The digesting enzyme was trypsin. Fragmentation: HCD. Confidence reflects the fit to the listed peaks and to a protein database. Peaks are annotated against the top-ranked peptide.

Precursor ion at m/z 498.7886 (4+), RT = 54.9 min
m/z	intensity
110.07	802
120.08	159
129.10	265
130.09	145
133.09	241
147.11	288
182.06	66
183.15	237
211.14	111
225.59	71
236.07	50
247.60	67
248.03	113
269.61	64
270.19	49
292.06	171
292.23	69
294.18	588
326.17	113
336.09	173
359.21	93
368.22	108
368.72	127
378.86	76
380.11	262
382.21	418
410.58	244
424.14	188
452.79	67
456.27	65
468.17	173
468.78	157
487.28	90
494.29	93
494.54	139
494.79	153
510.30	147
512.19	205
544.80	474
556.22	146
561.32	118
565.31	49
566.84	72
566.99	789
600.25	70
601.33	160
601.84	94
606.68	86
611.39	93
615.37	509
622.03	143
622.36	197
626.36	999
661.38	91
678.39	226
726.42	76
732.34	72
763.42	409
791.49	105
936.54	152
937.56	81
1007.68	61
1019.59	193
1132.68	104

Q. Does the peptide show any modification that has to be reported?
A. Negative.

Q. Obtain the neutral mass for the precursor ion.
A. First m/z − 1.00728, then × 4: 1991.125 Da.

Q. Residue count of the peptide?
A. 17 residues in total.

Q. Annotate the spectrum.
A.
imm H	110.07
imm F	120.08
y1-H2O	129.10
y1-NH3	130.09
y1	147.11
int(PI-CO)	183.15
int(PI)	211.14
b2	270.19
y2	294.18
int(PID)	326.17
b7^2	382.21
y10^3	410.58
y7^2	452.79
y11^3	456.27
b9^2	487.28
prec-H2O^4	494.29
prec-NH3^4	494.54
prec-NH3^4 iso1	494.79
y8^2	510.30
b10^2	544.80
y4	565.31
y9^2	566.84
b15^3	566.99
b11^2	601.33
y10^2	615.37
b6	626.36
y5-NH3	661.38
y5	678.39
b7	763.42
y6	791.49
y8	1019.59
y9	1132.68

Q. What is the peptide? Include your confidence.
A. RLLAGDHPIDLLLRDFK
Assignment confidence: 0.99

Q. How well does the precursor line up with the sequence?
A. That is an error of -3.2 ppm, since the calculated m/z is 498.7902.

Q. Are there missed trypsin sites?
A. 2 skipped, after R1 and R14.

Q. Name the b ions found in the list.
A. b2, b6, b7, b9, b10, b11 and b15.

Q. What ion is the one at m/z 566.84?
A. Peak m/z 566.84 -> y9^2: the last 9 residues (IDLLLRDFK), charge 2+.